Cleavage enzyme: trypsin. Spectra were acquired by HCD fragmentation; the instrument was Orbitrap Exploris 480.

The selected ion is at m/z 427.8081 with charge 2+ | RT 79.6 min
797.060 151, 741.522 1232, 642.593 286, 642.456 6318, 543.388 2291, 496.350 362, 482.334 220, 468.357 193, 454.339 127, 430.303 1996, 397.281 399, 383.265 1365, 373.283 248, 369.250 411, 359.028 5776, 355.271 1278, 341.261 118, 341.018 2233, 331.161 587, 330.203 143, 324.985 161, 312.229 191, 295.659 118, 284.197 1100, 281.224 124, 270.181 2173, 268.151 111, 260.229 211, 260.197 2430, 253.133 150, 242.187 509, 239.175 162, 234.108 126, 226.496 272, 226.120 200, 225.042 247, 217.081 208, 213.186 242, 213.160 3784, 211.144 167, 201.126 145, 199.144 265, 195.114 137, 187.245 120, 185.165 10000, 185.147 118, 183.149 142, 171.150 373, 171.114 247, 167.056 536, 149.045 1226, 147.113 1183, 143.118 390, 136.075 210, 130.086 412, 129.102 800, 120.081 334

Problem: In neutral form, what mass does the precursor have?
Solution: By the relation M = (m/z − 1.00728) × 2, M is 853.602 Da.

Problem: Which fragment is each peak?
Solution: 147.113 (y(1) +K), 260.197 (y(2) +L), 373.283 (y(3) +I), 430.303 (y(4) +G), 543.388 (y(5) +L), 642.456 (y(6) +V), 741.522 (y(7) +V), 213.160 (b(2) +LV), 312.229 (b(3) +V), 482.334 (b(5) +LG), 129.102 (y(1)-18), 130.086 (y(1)-17), 242.187 (y(2)-18), 355.271 (y(3)-18), 185.165 (a(2)), 454.339 (a(5)), 143.118 (int(LG-28)), 171.114 (int(LG)), 171.150 (int(VV-28)), 199.144 (int(VV)), 270.181 (int(VLG)), 284.197 (int(LGI)), 369.250 (int(VVLG)), 383.265 (int(VLGI)), 397.281 (int(LGIL))

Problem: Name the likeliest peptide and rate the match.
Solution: {"LVVLGILK": "99%"}